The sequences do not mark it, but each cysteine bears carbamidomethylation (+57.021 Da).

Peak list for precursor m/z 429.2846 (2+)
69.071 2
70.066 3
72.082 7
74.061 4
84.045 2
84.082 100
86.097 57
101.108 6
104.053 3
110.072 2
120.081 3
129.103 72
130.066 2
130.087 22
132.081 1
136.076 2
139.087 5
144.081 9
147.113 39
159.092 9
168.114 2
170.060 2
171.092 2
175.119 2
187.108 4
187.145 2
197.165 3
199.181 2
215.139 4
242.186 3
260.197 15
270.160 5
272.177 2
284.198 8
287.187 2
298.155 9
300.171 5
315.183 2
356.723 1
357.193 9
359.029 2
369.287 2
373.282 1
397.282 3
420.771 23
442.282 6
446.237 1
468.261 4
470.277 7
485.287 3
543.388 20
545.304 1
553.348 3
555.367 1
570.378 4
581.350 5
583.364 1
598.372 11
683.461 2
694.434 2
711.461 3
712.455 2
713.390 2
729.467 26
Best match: KWLGIIK
Conf.: 99%
Modifications: none; Elemental formula: C43H72N10O8; Error: +1.4 ppm; Bond coverage: 5 of 6
Interpreted peaks:
- 84.082: immonium K-NH3
- 86.097: immonium L/I
- 101.108: a1
- 129.103: y1-H2O
- 130.087: y1-NH3
- 147.113: y1
- 159.092: immonium W
- 242.186: y2-H2O
- 260.197: y2
- 272.177: internal WL-CO
- 284.198: internal LGI
- 287.187: a2
- 298.155: b2-NH3
- 300.171: internal WL
- 315.183: b2
- 356.723: y6-NH3++
- 357.193: internal WLG
- 373.282: y3
- 397.282: internal LGII
- 420.771: precursor-NH3++
- 468.261: b4-NH3
- 470.277: internal WLGI
- 485.287: b4
- 543.388: y5
- 570.378: a5
- 581.350: b5-NH3
- 598.372: b5
- 683.461: a6
- 694.434: b6-NH3
- 711.461: b6
- 712.455: b6 13C
- 729.467: y6

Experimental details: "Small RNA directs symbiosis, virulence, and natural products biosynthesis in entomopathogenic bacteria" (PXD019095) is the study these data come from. Organism(s): Photorhabdus laumondii. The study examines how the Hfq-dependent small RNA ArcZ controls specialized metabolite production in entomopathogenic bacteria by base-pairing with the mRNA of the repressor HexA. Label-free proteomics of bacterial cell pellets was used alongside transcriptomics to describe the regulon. Proteolytic enzyme: trypsin. Data were collected on Q Exactive.